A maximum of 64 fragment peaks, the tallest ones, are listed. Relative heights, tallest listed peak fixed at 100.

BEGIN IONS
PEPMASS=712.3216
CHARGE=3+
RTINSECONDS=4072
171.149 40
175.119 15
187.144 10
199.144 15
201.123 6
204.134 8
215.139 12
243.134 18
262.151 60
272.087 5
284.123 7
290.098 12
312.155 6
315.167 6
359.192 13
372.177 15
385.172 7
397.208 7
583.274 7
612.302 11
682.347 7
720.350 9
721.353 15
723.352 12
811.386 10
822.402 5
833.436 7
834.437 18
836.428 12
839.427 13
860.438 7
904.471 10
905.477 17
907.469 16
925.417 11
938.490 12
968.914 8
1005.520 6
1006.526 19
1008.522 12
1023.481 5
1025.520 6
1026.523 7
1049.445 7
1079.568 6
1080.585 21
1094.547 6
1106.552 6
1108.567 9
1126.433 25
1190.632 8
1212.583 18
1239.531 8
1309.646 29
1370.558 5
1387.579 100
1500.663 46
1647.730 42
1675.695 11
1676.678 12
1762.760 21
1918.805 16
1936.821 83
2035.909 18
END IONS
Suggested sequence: VVSSDFIGSH[Carbamidomethyl]YSC[Carbamidomethyl]VYDSR
Certainty: likely, 70%
Peak annotations:
171.149,a2
175.119,y1
199.144,b2
262.151,y2
272.087,int. SSD-H2O
290.098,int. SSD
968.914,y16++
1049.445,y8
1370.558,y11-NH3
1387.579,y11
1500.663,y12
1647.730,y13
1762.760,y14
1918.805,y16-H2O
1936.821,y16
2035.909,y17

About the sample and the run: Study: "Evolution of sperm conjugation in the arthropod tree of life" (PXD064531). The sample: organism: Cuerna striata; material: spermatostyles (pooled from several males); extract: SDS-PAGE gel slice, in-gel tryptic digest; fraction: gel slice 2. Cleavage enzyme: trypsin. Spectra from Orbitrap Fusion Lumos.